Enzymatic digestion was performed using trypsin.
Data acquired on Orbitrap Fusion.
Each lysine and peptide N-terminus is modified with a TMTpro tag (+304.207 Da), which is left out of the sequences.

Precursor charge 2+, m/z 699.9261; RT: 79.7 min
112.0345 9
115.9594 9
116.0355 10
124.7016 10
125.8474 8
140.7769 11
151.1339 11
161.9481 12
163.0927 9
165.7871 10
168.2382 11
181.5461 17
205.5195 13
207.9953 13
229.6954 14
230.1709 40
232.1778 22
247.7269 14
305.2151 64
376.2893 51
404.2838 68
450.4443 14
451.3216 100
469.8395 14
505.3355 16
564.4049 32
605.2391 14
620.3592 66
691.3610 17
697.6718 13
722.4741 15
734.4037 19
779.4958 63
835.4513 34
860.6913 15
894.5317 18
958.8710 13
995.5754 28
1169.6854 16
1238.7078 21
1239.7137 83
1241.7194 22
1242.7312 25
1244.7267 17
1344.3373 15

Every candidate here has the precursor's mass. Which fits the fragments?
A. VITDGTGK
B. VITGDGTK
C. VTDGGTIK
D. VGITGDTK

Answer C: VTDGGTIK.

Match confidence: confident
Fragment assignments: 305.2151 -> tag ion | 376.2893 -> a1 | 404.2838 -> b1 | 451.3216 -> y1 | 505.3355 -> b2 | 564.4049 -> y2 | 620.3592 -> b3 | 722.4741 -> y4 | 734.4037 -> b5 | 779.4958 -> y5 | 835.4513 -> b6 | 894.5317 -> y6 | 995.5754 -> y7